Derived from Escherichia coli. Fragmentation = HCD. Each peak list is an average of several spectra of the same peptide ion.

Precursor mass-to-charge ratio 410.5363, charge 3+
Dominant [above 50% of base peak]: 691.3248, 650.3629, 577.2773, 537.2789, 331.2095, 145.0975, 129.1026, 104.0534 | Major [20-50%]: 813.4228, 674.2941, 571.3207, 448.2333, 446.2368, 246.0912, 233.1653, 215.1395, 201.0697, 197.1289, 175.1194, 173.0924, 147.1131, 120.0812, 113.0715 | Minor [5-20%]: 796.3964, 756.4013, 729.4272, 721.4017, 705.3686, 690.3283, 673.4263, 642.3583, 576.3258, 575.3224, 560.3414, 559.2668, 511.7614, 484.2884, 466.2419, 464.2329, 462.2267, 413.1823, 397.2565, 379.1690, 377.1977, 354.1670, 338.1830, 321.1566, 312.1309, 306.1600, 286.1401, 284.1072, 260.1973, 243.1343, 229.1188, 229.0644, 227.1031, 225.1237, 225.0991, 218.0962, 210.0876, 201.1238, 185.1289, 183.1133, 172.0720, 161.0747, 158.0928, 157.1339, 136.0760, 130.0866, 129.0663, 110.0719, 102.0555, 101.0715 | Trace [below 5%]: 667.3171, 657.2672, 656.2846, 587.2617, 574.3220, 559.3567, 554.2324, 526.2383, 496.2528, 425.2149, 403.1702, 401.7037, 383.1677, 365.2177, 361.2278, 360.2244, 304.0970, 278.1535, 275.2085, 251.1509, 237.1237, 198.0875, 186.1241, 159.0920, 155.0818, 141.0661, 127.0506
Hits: {"LDGMGNASSHIK": "99%"}
Chemical formula: C50H84N16O18S
Cleavages seen: 10 of 11
Order not fixed by the main ion series: L1-D2
Fragment assignments:
147.1131	y(1)
260.1973	y(2)
397.2565	y(3)
484.2884	y(4)
571.3207	y(5)
642.3583	y(6)
756.4013	y(7)
813.4228	y(8)
229.1188	b(2)
286.1401	b(3)
129.1026	y(1)-H2O
130.0866	y(1)-NH3
796.3964	y(8)-NH3
201.1238	a(2)
104.0534	immonium M
110.0719	immonium H